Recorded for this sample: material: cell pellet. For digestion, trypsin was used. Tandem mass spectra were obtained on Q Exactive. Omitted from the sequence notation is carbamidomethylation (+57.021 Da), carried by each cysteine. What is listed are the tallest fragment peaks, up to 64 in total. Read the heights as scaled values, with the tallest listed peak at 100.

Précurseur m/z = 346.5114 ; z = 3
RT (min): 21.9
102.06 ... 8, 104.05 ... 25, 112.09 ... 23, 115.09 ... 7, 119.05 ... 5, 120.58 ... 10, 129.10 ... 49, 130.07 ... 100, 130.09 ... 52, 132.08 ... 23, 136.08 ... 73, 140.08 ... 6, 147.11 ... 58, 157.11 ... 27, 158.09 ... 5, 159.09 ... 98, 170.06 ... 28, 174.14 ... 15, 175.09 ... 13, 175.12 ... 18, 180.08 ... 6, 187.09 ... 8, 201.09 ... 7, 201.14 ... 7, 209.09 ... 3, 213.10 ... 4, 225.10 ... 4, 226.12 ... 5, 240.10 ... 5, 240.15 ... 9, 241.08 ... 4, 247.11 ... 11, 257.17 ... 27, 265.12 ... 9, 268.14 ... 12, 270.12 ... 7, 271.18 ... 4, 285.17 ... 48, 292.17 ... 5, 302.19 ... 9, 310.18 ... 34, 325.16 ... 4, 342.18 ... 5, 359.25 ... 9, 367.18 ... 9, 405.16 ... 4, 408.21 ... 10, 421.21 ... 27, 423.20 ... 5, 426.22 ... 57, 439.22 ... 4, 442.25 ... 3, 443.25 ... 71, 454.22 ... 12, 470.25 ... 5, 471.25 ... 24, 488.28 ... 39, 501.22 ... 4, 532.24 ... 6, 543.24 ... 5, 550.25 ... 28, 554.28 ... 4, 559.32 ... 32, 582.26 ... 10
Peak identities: 159.09 is imm. W | 136.08 is imm. Y | 443.25 is a3 | 147.11 is y1 | 130.09 is y1-NH3 | 129.10 is y1-H2O | 285.17 is b2 | 310.18 is y2 | 550.25 is y4-NH3 | 257.17 is a2 | 421.21 is y3-H2O | 471.25 is b3 | 112.09 is imm. R-NH3 | 268.14 is b2-NH3 | 454.22 is b3-NH3 | 102.06 is imm. E | 292.17 is y2-H2O | 439.22 is y3
Candidates:
1) RQWQEYK: firm
Modified residues: none | Monoisotopic mass: 1036.5090 Da | Mass error: +3.2 ppm | Bonds covered: 5 of 6 | Measured neutral mass: 1036.512 Da